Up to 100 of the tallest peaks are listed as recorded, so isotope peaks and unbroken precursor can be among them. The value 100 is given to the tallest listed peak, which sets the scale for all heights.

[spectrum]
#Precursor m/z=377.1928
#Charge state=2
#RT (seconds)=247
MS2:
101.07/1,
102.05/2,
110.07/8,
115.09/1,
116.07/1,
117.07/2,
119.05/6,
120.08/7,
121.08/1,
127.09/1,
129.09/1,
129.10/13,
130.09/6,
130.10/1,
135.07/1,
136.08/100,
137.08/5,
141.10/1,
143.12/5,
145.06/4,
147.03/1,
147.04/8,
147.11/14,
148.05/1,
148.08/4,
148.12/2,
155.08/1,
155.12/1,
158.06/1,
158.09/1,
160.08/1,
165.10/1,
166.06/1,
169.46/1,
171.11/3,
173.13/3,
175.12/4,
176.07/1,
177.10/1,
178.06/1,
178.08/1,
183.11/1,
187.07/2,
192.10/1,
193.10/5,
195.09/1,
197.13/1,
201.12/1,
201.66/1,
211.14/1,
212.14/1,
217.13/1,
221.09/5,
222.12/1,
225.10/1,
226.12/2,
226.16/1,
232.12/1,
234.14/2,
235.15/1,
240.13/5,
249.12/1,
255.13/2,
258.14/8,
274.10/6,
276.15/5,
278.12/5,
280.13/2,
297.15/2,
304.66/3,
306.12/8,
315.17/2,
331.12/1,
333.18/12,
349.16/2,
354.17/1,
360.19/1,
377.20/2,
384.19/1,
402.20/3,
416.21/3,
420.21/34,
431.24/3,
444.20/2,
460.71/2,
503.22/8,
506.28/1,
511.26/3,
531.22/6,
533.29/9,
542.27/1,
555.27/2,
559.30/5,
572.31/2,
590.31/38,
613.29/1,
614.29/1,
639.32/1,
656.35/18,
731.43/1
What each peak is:
102.05	imm(E)
117.07	int SG-CO
129.10	y1-H2O
130.09	y1-NH3
130.10	y1-H2O iso1
136.08	imm(Y)
137.08	imm(Y) iso1
143.12	int GI-CO
145.06	int SG
147.11	y1
148.12	y1 iso1
171.11	int GI
173.13	int IS-CO
183.11	int IS-H2O
187.07	int GE
193.10	a2
201.12	int IS
221.09	b2
258.14	y2-H2O
274.10	int SGE
276.15	y2
315.17	y3-H2O
333.18	y3
402.20	y4-H2O
420.21	y4
533.29	y5
572.31	y6-H2O
590.31	y6
ID: YGISGEK - confident, 99%
Molecular formula: C33H52N8O12; Calculated mass: 752.3705 Da; Error: +0.8 ppm; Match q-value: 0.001; Observed mass: 752.371 Da

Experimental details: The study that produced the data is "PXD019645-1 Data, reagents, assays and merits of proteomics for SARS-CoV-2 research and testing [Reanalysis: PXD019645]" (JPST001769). Digestion: trypsin. Acquisition was done on Orbitrap Fusion Lumos.